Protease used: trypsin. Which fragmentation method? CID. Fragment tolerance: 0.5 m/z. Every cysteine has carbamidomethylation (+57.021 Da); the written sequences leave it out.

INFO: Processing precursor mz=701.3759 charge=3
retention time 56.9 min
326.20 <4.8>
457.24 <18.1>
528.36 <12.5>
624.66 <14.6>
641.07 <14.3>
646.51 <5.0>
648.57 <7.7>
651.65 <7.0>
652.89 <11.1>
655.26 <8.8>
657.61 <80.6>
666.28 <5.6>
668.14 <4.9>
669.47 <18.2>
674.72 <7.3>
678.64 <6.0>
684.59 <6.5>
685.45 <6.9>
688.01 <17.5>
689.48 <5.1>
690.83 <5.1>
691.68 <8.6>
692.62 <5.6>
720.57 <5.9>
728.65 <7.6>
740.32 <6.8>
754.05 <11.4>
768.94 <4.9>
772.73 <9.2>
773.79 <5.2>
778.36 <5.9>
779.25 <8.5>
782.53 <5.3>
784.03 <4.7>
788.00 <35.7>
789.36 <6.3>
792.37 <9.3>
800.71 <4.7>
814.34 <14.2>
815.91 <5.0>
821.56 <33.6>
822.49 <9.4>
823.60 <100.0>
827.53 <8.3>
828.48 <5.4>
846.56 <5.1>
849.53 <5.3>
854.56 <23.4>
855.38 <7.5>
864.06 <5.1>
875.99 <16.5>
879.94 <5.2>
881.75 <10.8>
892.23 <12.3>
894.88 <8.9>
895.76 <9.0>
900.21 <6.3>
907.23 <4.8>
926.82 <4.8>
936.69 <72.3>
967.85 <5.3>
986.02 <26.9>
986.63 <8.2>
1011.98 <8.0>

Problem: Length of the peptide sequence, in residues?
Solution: Its length is 18 residues.

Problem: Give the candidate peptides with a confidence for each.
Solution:
- ELRENNFMKIVSLAPEVI, 0.99

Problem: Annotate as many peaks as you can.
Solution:
m/z 457.24: y4
m/z 528.36: y5 or b4
m/z 657.61: b17+++
m/z 688.01: b11++
m/z 788.00: y14++ or b13++
m/z 823.60: b14++
m/z 827.53: y8
m/z 828.48: y8 13C
m/z 936.69: b16++
m/z 986.02: b17++